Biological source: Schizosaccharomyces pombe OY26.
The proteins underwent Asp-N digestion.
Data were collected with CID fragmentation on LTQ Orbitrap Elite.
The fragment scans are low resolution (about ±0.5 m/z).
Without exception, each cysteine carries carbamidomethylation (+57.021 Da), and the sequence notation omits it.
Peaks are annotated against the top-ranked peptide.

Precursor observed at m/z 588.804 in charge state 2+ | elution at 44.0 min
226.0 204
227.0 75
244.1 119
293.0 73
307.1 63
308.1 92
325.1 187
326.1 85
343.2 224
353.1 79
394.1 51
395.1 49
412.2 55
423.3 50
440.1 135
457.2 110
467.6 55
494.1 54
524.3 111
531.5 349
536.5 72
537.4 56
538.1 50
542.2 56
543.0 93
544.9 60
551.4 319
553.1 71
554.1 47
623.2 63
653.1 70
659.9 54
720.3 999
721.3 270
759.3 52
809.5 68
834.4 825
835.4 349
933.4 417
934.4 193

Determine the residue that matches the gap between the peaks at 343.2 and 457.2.
Here the gap is 114.0, a match for asparagine (N) with its residue mass of 114.0.

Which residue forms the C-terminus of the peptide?
The residue is glycine (G).

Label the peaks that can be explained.
524.3	y4
623.2	y5 +V
720.3	y6 +P
834.4	y7 +N
933.4	y8 +V
531.5	y9²⁺ +K
244.1	b2 +DK
343.2	b3 +V
457.2	b4 +N
809.5	b7 +PVR
551.4	b9²⁺ +YE
226.0	b2-H2O
325.1	b3-H2O
440.1	b4-NH3
721.3	y6+i
835.4	y7+i
934.4	y8+i

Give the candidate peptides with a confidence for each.
DKVNPVRYEG
Confidence: 99%

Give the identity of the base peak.
The ion y6 accounts for m/z 720.3: the last 6 residues (PVRYEG), charge 1+.

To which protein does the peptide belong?
Putative protein disulfide-isomerase C1F5.02 (SPAC1F5.02, Q10057), residues 437 to 446.

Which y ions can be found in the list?
y4, y5, y6, y7, y8 and y9.